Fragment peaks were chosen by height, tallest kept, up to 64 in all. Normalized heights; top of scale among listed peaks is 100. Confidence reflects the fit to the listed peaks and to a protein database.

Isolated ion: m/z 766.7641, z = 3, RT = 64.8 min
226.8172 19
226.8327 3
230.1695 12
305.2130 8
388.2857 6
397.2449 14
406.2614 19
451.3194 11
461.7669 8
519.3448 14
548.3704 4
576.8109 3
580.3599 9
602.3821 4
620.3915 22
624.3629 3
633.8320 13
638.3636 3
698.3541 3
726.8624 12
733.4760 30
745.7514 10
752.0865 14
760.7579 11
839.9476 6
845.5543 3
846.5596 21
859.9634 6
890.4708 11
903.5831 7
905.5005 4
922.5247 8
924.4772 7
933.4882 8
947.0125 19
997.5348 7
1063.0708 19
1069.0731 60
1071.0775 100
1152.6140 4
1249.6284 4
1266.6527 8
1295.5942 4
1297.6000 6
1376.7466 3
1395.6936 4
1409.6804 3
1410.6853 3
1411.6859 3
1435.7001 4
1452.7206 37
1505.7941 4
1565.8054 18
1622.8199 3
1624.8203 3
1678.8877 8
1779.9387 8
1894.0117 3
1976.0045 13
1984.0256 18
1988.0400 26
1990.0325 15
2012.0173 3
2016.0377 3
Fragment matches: {"y10+": 1452.72, "b4+": 733.48, "b3+": 620.39, "b5+": 846.56, "b1+": 406.26, "y14++": 947.01, "y11+": 1565.81, "y4++": 397.24, "b2+": 519.34, "y8++": 633.83, "y10++": 726.86, "p-H2O+++": 760.76, "y13++": 890.47, "y1+": 451.32, "y2+": 580.36, "y5++": 461.77, "y13+": 1779.94, "y8+": 1266.65, "intact tag": 305.21, "y12+": 1678.89, "y5+": 922.52, "b6+": 903.58, "b14++": 924.48, "y12++": 839.95, "b13++": 859.96, "y7+": 1152.61, "b11+": 1505.79, "y8-NH3+": 1249.63, "y9+": 1395.69, "b3-H2O+": 602.38, "y10-NH3+": 1435.70, "y5-NH3+": 905.50, "y9++": 698.35, "y7++": 576.81, "b10+": 1376.75}
Peptide candidates: {"[TMTpro]-TLTLLGENTEEGREK[TMTpro]": "99%"}
Modifications: a TMTpro tag on the N-terminus and a TMTpro tag on K15 | Precursor mass error: -0.8 ppm | Explained intensity: 50% | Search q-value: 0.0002 | Residues the ladder does not order: T9-E10, G12-R13

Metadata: The proteins were cleaved with trypsin. The mass spectrometer was Orbitrap Fusion Lumos.